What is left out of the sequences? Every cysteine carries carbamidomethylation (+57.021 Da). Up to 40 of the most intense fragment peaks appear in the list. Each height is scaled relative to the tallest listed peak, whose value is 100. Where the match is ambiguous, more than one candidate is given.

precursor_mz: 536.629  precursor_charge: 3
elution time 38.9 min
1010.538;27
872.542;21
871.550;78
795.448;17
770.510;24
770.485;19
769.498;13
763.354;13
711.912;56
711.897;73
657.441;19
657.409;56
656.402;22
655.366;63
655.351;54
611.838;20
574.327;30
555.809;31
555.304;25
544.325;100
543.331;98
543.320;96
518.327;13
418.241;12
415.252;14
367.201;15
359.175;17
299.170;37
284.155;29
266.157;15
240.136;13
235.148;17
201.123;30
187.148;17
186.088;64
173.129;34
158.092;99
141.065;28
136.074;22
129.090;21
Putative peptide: NALSLVSQTAQKYGK - confident, 99%
PTMs: none | Calculated monoisotopic mass: 1606.8679 Da | Observed mass: 1606.865 Da
Peaks accounted for: [(158.092, "a2"), (711.897, "y13++"), (186.088, "b2"), (655.366, "y12++"), (299.170, "b3"), (555.809, "y10++ isotope"), (1010.538, "y9"), (555.304, "y10++"), (136.074, "Y immonium"), (611.838, "y11++"), (795.448, "y7"), (367.201, "y3")]
Likely co-fragmented peptide: VTTILPLTGR, 2+, precursor 535.83. Ions: b2 201.123, b4 415.252, y5 543.331, y6 656.402, y7 769.498

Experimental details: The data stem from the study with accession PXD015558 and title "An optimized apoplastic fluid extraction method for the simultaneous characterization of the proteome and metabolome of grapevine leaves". This one is from Vitis vinifera. Sample conditions: material: leaf apoplastic fluid; extract: apoplastic proteins, methanol/ammonium acetate precipitated, in-gel trypsin digest. Peptides were produced with trypsin as the protease. Instrument used: TripleTOF 6600.